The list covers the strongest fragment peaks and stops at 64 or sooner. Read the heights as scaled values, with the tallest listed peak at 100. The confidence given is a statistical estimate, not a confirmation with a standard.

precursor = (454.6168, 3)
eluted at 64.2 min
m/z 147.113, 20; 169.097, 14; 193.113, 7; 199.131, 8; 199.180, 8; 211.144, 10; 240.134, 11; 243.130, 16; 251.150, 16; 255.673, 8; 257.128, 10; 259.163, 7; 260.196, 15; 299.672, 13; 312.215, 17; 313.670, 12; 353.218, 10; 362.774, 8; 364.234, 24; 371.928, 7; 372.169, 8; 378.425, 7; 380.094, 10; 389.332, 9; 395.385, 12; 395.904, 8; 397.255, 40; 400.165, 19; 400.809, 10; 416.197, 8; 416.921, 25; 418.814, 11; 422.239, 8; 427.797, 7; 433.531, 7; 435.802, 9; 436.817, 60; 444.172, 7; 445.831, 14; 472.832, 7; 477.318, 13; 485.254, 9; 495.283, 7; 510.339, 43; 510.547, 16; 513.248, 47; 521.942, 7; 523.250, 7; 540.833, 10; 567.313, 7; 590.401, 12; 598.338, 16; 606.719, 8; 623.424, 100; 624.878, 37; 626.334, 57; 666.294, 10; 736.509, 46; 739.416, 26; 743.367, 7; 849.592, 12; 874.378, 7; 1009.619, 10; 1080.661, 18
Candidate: LPAAC[+57.0215]ILLIHLK (99%)
PTMs: carbamidomethylation on C5 | Matched intensity: 65% | Cleavages seen: 11 of 11 | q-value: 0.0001 | Protein match: Rhoptry neck protein RON3 (RON3, S8EX30) | Organism: Toxoplasma gondii | Precursor neutral mass: 1360.829 Da | Order not shown by the fragments: none
Identified fragments:
m/z 147.113, 20 (y1); 169.097, 14 (internal PA); 193.113, 7 (unknown); 199.131, 8 (y3^2+); 199.180, 8 (unknown); 211.144, 10 (b2); 240.134, 11 (internal PAA); 243.130, 16 (unknown); 251.150, 16 (internal IH); 255.673, 8 (y4^2+); 257.128, 10 (unknown); 259.163, 7 (unknown); 260.196, 15 (y2); 299.672, 13 (unknown); 312.215, 17 (y5^2+); 313.670, 12 (unknown); 353.218, 10 (b4); 362.774, 8 (unknown); 364.234, 24 (internal LIH); 371.928, 7 (unknown); 372.169, 8 (unknown); 378.425, 7 (unknown); 380.094, 10 (unknown); 389.332, 9 (unknown); 395.385, 12 (unknown); 395.904, 8 (unknown); 397.255, 40 (y3); 400.165, 19 (internal PAAC[+57.0215]); 400.809, 10 (unknown); 416.197, 8 (internal AAC[+57.0215]I); 416.921, 25 (y11^3+); 418.814, 11 (unknown); 422.239, 8 (unknown); 427.797, 7 (unknown); 433.531, 7 (unknown); 435.802, 9 (unknown); 436.817, 60 (unknown); 444.172, 7 (unknown); 445.831, 14 (unknown); 472.832, 7 (unknown); 477.318, 13 (internal LLIH); 485.254, 9 (a5); 495.283, 7 (unknown); 510.339, 43 (y4); 510.547, 16 (unknown); 513.248, 47 (b5); 521.942, 7 (unknown); 523.250, 7 (unknown); 540.833, 10 (y9^2+); 567.313, 7 (unknown); 590.401, 12 (unknown); 598.338, 16 (a6); 606.719, 8 (unknown); 623.424, 100 (y5); 624.878, 37 (y11^2+); 626.334, 57 (b6); 666.294, 10 (unknown); 736.509, 46 (y6); 739.416, 26 (b7); 743.367, 7 (unknown); 849.592, 12 (y7); 874.378, 7 (unknown); 1009.619, 10 (y8); 1080.661, 18 (y9)

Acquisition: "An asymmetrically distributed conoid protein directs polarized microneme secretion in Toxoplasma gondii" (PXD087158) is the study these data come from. This one is from Toxoplasma gondii ME49. Biotinylated proteins enriched on streptavidin magnetic beads, separated by SDS-PAGE, in-gel reduced, alkylated and trypsin-digested; peptides analysed by LC-MS/MS on Orbitrap Astral and Orbitrap Eclipse. Conditions of this sample: extract: streptavidin enrichment of biotinylated proteins, in-gel tryptic digest. Digest: trypsin.